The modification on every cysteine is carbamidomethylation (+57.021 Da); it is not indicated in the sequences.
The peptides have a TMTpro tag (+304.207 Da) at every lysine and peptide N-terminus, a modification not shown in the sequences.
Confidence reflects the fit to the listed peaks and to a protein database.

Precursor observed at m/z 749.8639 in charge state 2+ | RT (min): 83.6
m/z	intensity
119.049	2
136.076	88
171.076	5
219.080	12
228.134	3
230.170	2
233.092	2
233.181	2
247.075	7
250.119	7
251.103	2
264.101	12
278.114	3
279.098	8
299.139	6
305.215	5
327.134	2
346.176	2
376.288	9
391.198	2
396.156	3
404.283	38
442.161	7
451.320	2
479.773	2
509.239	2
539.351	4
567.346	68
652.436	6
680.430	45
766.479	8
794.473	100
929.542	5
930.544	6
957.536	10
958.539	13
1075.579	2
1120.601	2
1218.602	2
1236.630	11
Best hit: VYINYYDMN, probability 99%
PTMs: only the fixed ones | Formula: C63[13C]7H100N12[15N]2O20S | Intensity explained: 87% | Bond coverage: 7 of 8 | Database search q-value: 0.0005 | Neutral mass: 1497.713 Da
Peaks accounted for: 136.076 imm Y | 228.134 internal IN | 247.075 y2-NH3 | 250.119 internal NY-CO | 251.103 internal YD-CO | 264.101 y2 | 278.114 internal NY | 279.098 internal YD | 299.139 internal YY-CO | 305.215 tag ion | 327.134 internal YY | 376.288 a1 | 391.198 internal YIN | 404.283 b1 | 442.161 internal YYD | 539.351 a2 | 567.346 b2 | 652.436 a3 | 680.430 b3 | 766.479 a4 | 794.473 b4 | 929.542 a5 | 957.536 b5 | 1120.601 b6 | 1218.602 b7-NH3

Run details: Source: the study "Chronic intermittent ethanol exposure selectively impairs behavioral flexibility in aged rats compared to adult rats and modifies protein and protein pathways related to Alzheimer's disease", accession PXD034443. The sample derives from Rattus norvegicus. Conditions of this sample: material: hippocampus; time: aged (70 weeks old at start); tmt mix: ethanol gavage and water gavage rats; fraction: 3. The peptides come from proteins digested with trypsin. These spectra were measured on Q Exactive HF.